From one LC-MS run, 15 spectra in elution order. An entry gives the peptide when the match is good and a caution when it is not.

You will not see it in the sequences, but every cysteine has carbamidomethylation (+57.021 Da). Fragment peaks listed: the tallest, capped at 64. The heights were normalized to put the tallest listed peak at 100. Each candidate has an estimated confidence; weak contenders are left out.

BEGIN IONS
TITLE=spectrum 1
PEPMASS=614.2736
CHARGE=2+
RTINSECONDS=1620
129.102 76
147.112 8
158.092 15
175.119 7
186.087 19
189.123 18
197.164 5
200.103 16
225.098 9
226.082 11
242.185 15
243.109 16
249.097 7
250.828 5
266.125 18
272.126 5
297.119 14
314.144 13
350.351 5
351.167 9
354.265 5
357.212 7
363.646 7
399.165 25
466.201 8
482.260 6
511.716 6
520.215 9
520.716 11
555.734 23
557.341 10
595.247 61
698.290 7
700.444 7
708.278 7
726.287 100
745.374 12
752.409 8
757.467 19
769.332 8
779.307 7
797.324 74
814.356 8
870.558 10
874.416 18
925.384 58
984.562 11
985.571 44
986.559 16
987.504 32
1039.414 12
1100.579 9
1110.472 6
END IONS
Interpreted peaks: 189.123: y2 | 266.125: b2 | 466.201: b4 | 595.247: b5 | 726.287: b6 | 363.646: b6(2+) | 797.324: b7 | 399.165: b7(2+) | 925.384: b8 | 520.215: b9(2+) | 1110.472: b10 | 555.734: b10(2+) | 249.097: b2-17 | 708.278: b6-18 | 779.307: b7-18 | 698.290: a6 | 769.332: a7 | 158.092: int(NA-28) | 186.087: int(NA) | 200.103: int(AQ) | 243.109: int(QN) | 314.144: int(AQN) | 520.716: b9(2+) M+1
Match: HQEAEMAQNAV, probability 0.99
PTMs: none | Formula: C49H78N16O19S | Mass error: -1.9 ppm | Intensity explained: 57% | Neutral mass: 1226.533 Da

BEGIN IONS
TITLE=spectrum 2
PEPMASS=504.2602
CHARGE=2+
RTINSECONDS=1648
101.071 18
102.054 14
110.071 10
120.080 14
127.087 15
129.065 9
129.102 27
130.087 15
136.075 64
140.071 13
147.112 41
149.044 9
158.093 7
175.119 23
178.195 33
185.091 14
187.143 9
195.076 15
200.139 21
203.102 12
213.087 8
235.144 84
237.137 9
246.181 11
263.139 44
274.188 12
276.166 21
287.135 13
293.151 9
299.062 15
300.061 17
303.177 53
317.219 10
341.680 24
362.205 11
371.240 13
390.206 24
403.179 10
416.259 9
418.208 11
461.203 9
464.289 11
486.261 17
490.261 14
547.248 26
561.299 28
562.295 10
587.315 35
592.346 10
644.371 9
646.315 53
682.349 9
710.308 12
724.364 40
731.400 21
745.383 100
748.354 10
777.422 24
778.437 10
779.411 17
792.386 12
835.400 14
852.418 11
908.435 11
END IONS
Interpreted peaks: 175.119: y1 | 303.177: y2 | 418.208: y3 | 547.248: y4 | 646.315: y5 | 745.383: y6 | 908.435: y7 | 263.139: b2 | 362.205: b3 | 158.093: y1-17 | 235.144: a2 | 101.071: Q immonium | 102.054: E immonium | 136.075: Y immonium
Match: VYVVEDQR, probability 0.99
PTMs: none | Formula: C44H70N12O15 | Mass error: -2.5 ppm | Intensity explained: 40% | Neutral mass: 1006.506 Da

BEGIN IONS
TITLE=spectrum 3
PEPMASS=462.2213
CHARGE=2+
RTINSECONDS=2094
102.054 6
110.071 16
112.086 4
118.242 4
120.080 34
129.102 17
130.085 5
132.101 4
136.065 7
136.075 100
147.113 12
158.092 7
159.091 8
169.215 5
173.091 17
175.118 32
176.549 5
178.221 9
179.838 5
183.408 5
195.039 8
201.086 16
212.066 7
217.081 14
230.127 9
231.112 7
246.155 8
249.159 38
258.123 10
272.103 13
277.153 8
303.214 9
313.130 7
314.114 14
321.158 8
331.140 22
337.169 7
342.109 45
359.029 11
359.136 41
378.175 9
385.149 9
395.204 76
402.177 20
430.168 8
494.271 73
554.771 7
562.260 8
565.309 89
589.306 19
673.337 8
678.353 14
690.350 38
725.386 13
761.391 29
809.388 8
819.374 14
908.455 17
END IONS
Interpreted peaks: 175.118: y1 | 395.204: y3 | 494.271: y4 | 565.309: y5 | 809.388: y7 | 212.066: b2 | 359.136: b3 | 430.168: b4 | 158.092: y1-17 | 321.158: y2-17 | 378.175: y3-17 | 195.039: b2-17 | 342.109: b3-17 | 331.140: a3 | 402.177: a4 | 112.086: R-17 immonium | 120.080: F immonium | 136.075: Y immonium
Match: NN(-nh3)FAVGYR, probability 0.40; or N(-nh3)NFAVGYR, probability 0.35; or something unlisted, probability 0.25
Same sequence; the site is what is uncertain.
Neutral mass: 922.428 Da

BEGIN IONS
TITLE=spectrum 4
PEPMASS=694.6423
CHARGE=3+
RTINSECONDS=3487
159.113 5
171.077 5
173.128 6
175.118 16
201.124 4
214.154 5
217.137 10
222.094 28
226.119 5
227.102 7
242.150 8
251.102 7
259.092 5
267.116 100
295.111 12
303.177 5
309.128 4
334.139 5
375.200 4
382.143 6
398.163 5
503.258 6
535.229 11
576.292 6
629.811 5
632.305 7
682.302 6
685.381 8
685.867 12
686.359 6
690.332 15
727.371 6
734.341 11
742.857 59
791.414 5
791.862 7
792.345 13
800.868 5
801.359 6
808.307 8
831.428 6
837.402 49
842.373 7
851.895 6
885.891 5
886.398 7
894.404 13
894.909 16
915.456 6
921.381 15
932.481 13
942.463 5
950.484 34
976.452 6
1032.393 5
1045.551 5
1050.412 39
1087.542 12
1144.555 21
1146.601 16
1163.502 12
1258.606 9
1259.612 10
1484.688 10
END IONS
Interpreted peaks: 175.118: y1 | 303.177: y2 | 576.292: y4 | 690.332: y5 | 837.402: y6 | 950.484: y7 | 1087.542: y8 | 1144.555: y9 | 1258.606: y10 | 629.811: y10(2+) | 1484.688: y12 | 742.857: y12(2+) | 894.404: y15(2+) | 295.111: b2 | 382.143: b3 | 734.341: y12-17(2+) | 791.862: y13-17(2+) | 842.373: y14-17(2+) | 885.891: y15-17(2+) | 267.116: a2 | 214.154: int(IQ-28) | 227.102: int(PE) | 242.150: int(IQ) | 251.102: int(YS) | 309.128: int(NGH) | 375.200: int(IFN) | 398.163: int(PENG) | 535.229: int(IFNC) | 886.398: y15-17(2+) M+1 | 894.909: y15(2+) M+1 | 1259.612: y10 M+1
Match: MYSTDPENGHIFNCIQR, probability 0.99
PTMs: only the fixed ones | Formula: C88H132N26O29S2 | Mass error: -2.1 ppm | Intensity explained: 62% | Neutral mass: 2080.905 Da

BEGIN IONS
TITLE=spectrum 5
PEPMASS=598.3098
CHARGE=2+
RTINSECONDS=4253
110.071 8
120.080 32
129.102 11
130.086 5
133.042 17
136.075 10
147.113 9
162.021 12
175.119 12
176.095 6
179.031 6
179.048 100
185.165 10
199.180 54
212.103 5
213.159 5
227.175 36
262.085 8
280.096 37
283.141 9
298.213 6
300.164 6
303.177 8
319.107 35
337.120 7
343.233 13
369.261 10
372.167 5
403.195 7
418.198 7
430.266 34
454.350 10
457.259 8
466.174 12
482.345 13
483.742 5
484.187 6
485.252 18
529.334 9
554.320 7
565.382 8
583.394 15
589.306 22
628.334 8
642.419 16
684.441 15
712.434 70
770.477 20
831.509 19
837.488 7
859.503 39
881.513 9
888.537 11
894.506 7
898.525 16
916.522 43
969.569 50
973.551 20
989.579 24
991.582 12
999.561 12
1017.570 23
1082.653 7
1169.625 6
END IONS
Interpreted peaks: 179.048: y1 | 280.096: y2 | 337.120: y3 | 484.187: y4 | 369.261: b3 | 482.345: b4 | 583.394: b5 | 712.434: b6 | 859.503: b7 | 916.522: b8 | 1017.570: b9 | 262.085: y2-18 | 319.107: y3-18 | 466.174: y4-18 | 565.382: b5-18 | 898.525: b8-18 | 999.561: b9-18 | 454.350: a4 | 684.441: a6 | 831.509: a7 | 989.579: a9 | 589.306: precursor-18(2+) | 185.165: int(IV-28) | 213.159: int(IV) | 120.080: F immonium | 133.042: C(cam) immonium
Match: RIVITEFGTC, probability 0.99
PTMs: only the fixed ones | Formula: C52H86N14O16S | Mass error: -1.4 ppm | Intensity explained: 55% | Neutral mass: 1194.605 Da

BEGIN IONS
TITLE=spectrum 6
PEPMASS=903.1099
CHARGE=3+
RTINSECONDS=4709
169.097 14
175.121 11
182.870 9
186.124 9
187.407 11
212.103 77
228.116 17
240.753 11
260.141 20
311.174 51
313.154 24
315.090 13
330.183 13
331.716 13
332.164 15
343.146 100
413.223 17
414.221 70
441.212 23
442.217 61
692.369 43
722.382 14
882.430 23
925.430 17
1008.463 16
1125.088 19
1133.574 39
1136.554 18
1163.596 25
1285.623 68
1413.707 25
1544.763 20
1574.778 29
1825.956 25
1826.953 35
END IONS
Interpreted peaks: 692.369: y6 | 1285.623: y11 | 1413.707: y12 | 1544.763: y13 | 1825.956: y16 | 1133.574: y20(2+) | 343.146: b3 | 442.217: b4 | 882.430: b8 | 1163.596: b11 | 414.221: a4 | 212.103: int(PN) | 311.174: int(PNV) | 313.154: int(PNT) | 332.164: int(PAY) | 413.223: int(PAIM) | 441.212: int(PNTQ) | 1826.953: y16 M+1
Match: MPNVPNTQPAIMKPTEEHPAYTQI, probability 0.90
PTMs: none | Formula: C119H187N31O37S2 | Mass error: -2.5 ppm | Intensity explained: 75% | Neutral mass: 2706.308 Da

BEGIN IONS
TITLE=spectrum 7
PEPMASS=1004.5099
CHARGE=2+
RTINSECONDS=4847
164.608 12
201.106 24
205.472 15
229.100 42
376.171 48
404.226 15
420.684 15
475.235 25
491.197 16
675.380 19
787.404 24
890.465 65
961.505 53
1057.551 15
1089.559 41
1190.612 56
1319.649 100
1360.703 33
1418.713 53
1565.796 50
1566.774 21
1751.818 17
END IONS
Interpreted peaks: 404.226: y3 | 675.380: y6 | 890.465: y8 | 961.505: y9 | 1089.559: y10 | 1190.612: y11 | 1319.649: y12 | 1418.713: y13 | 1565.796: y14 | 201.106: int(PM-28) | 229.100: int(PM) | 376.171: int(PMF) | 475.235: int(PMFV)
Match: LTPMFVETQASQGTLQTR, probability 0.99
PTMs: none | Formula: C86H142N24O29S | Mass error: -2.1 ppm | Intensity explained: 78% | Neutral mass: 2007.005 Da

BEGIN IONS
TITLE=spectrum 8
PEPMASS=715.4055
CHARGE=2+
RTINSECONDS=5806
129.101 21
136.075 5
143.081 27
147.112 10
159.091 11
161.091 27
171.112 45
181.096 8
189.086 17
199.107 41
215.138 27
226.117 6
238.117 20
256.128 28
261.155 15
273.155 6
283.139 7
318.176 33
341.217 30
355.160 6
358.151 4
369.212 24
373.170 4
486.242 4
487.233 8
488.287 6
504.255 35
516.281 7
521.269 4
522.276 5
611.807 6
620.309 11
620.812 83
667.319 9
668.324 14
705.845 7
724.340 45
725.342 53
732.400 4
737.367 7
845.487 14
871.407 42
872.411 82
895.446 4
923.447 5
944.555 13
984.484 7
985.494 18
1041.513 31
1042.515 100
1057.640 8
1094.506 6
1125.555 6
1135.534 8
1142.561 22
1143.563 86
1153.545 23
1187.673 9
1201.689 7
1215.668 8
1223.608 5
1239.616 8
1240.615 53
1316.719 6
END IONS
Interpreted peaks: 215.138: y2 | 732.400: y6 | 845.487: y7 | 944.555: y8 | 1057.640: y9 | 1201.689: y11 | 1316.719: y12 | 373.170: b4 | 1215.668: b11 | 355.160: b4-18 | 1187.673: a11 | 136.075: Y immonium
Match: IDGSLVIRPYTPV, probability 0.90
PTMs: none | Formula: C66H108N16O19 | Mass error: -0.9 ppm | Intensity explained: 9% | Neutral mass: 1428.796 Da

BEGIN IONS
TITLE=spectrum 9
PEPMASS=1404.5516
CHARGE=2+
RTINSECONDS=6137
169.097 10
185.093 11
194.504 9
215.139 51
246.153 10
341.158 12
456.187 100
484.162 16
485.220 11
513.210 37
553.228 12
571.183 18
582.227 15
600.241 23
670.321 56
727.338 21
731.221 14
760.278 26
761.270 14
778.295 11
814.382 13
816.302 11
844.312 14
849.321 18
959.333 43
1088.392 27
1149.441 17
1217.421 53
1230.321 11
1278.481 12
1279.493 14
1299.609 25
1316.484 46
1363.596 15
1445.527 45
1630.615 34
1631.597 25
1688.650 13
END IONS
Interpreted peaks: 215.139: y2 | 670.321: y6 | 727.338: y7 | 814.382: y8 | 1363.596: y13 | 484.162: b4 | 571.183: b5 | 731.221: b6 | 844.312: b7 | 959.333: b8 | 1088.392: b9 | 1217.421: b10 | 1316.484: b11 | 1445.527: b12 | 1630.615: b14 | 456.187: int(PGWD)
Match: GCHESCLDEEVEGQGFCSGPGWDPV, probability 0.99
PTMs: only the fixed ones | Formula: C116H166N32O44S3 | Mass error: -0.4 ppm | Intensity explained: 62% | Neutral mass: 2807.089 Da

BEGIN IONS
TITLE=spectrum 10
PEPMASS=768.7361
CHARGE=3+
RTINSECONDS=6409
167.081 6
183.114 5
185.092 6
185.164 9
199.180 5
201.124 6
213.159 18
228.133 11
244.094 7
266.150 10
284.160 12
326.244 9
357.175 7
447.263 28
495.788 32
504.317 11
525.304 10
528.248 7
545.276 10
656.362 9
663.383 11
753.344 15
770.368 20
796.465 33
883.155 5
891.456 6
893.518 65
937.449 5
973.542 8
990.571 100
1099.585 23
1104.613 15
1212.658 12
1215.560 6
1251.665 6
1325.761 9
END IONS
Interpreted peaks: 796.465: y7 | 893.518: y8 | 447.263: y8(2+) | 990.571: y9 | 495.788: y9(2+) | 1104.613: y10 | 228.133: b2 | 357.175: b3 | 770.368: b7 | 973.542: y9-17 | 753.344: b7-17 | 167.081: int(PS-18) | 185.092: int(PS) | 244.094: int(NE) | 266.150: int(VPS-18) | 284.160: int(VPS)
Match: LNEQEGVPSVFNPPPSRPLQV, probability 0.90
PTMs: none | Formula: C103H162N28O32 | Mass error: -2.0 ppm | Intensity explained: 67% | Neutral mass: 2303.186 Da

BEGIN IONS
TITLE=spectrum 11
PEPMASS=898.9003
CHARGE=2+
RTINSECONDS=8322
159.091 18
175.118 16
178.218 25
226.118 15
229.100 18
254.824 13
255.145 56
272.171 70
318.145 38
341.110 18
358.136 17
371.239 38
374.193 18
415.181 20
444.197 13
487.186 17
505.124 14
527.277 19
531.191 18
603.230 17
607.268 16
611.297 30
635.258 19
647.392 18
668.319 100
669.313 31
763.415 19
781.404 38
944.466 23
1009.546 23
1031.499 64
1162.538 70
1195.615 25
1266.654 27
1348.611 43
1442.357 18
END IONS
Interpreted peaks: 255.145: y2 | 611.297: y5 | 668.319: y6 | 781.404: y7 | 944.466: y8 | 1031.499: y9 | 1162.538: y10 | 1348.611: y11 | 318.145: b3 | 635.258: b5 | 607.268: a5 | 226.118: int(PQ) | 229.100: int(PM) | 415.181: int(PMW) | 159.091: W immonium
Match: YGPMWMSYLGPQMHV, probability 0.99
PTMs: none | Formula: C83H117N19O20S3 | Mass error: -1.3 ppm | Intensity explained: 55% | Neutral mass: 1795.786 Da

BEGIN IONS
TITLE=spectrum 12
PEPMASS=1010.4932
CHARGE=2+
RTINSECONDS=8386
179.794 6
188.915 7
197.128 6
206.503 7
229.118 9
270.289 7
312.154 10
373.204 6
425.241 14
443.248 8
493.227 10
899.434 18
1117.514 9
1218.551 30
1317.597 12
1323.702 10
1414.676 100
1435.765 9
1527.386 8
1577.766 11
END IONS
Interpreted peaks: 899.434: y8 | 1117.514: y10 | 1218.551: y11 | 1414.676: y13 | 229.118: b2 | 443.248: b4 | 425.241: b4-18 | 197.128: int(PV) | 493.227: int(DLTY)
Match: LDLTYPVTSMFTGSAFNR, probability 0.90
PTMs: none | Formula: C91H138N22O28S | Mass error: -2.6 ppm | Intensity explained: 69% | Neutral mass: 2018.972 Da

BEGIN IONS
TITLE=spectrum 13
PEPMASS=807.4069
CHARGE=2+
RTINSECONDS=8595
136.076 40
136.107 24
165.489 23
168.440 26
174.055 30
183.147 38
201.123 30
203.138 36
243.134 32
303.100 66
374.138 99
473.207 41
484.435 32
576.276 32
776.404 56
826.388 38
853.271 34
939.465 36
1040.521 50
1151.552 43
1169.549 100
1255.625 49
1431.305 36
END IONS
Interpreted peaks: 203.138: y2 | 776.404: b7 | 939.465: b8 | 1040.521: b9 | 1169.549: b10 | 1151.552: b10-18 | 183.147: a2 | 243.134: int(EL) | 136.076: Y immonium
Match: LPPFSYAYTELEAI, probability 0.90
PTMs: none | Formula: C78H112N14O23 | Mass error: -2.0 ppm | Intensity explained: 44% | Neutral mass: 1612.799 Da

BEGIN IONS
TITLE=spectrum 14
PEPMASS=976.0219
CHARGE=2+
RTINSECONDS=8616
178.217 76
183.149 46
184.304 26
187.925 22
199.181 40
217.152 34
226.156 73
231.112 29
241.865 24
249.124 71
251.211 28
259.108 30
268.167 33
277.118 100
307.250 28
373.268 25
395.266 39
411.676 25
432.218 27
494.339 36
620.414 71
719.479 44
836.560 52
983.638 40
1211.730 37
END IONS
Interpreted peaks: 217.152: y2 | 836.560: y8 | 983.638: y9 | 1211.730: y11 | 277.118: b2 | 259.108: b2-18 | 249.124: a2 | 395.266: int(PLIA) | 620.414: int(PKPLIA)
Match: EFVGCFIDFPKPLIAVV, probability 0.90
PTMs: only the fixed ones | Formula: C95H143N19O23S | Mass error: -1.7 ppm | Intensity explained: 45% | Neutral mass: 1950.029 Da

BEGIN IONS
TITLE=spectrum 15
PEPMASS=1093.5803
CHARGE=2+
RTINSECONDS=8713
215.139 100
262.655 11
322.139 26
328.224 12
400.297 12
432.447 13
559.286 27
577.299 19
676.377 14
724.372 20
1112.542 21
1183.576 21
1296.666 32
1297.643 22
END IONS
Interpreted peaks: 215.139: y2 | 328.224: y3 | 322.139: b3 | 577.299: b6 | 676.377: b7 | 559.286: b6-18
Match: SYAVVGVPPDIMGIGPAYAIPV, probability 0.60; or something unlisted, probability 0.40
Neutral mass: 2185.146 Da

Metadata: The material is from Homo sapiens. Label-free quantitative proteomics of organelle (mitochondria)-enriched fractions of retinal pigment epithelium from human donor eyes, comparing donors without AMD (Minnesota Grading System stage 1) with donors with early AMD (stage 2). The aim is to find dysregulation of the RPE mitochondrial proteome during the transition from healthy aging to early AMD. Enzyme: trypsin. Instrument = Orbitrap Fusion Lumos.